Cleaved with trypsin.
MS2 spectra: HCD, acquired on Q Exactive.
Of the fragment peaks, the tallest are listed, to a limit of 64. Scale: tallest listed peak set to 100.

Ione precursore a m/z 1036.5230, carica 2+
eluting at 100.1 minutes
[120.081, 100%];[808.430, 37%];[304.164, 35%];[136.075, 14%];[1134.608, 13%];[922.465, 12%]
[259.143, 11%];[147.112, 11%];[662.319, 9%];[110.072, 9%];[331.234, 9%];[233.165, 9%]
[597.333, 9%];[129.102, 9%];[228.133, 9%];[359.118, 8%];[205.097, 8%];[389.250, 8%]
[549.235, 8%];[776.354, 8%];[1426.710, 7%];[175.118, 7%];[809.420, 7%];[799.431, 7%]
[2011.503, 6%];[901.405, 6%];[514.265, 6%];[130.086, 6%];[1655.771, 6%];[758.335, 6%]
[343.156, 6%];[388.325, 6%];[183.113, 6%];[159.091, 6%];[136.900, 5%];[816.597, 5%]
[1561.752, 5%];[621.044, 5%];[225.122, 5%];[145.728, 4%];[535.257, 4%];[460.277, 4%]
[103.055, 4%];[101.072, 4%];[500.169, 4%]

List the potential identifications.
VGFINDEYVLNPNHEALK (0.99)

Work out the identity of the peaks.
| m/z | ion |
|---|---|
| 147.112 | y1 |
| 331.234 | y3 |
| 460.277 | y4 |
| 597.333 | y5 |
| 808.430 | y7 |
| 922.465 | y8 |
| 1134.608 | y10 |
| 1426.710 | y12 |
| 1655.771 | y14 |
| 304.164 | b3 |
| 130.086 | y1-NH3 |
| 514.265 | b5-NH3 |
| 758.335 | b7-NH3 |
| 129.102 | a2 |
| 205.097 | internal-GF |
| 228.133 | internal-IN |
| 359.118 | internal-NDE |
| 662.319 | internal-PNHEAL |
| 110.072 | imm. H |
| 120.081 | imm. F |
| 136.075 | imm. Y |

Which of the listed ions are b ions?
b3.

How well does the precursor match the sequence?
The theoretical value, m/z 1036.5260, yields a relative error of -2.9 ppm.

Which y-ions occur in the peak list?
y1, y3, y4, y5, y7, y8, y10, y12 and y14.

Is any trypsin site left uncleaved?
None.